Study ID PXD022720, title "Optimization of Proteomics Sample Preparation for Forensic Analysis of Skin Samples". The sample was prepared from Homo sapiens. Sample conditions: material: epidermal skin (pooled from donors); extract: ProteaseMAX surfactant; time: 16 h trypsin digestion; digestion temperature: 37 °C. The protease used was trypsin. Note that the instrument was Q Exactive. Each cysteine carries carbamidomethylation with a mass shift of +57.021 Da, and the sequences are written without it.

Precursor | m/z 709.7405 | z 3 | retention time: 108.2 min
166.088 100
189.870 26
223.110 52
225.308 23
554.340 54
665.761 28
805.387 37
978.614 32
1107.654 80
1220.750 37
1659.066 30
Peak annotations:
166.088  y1
223.110  y2
978.614  b10
1107.654  b11
554.340  b11^2
1220.750  b12
Leading candidate: IGLVRPGTALELLEAQAATGF
Confidence in the match: 90%
Formula: C96H159N25O29 | Calculated monoisotopic mass: 2126.1736 Da | Error: +12.3 ppm | Explained intensity: 71% | Cleavages seen: 5 of 20 | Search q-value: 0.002 | Taxon: Homo sapiens | Precursor neutral mass: 2126.200 Da | Specificity: one end was not made by the enzyme | Order not fixed by the main ion series: I1-L10, L13-T19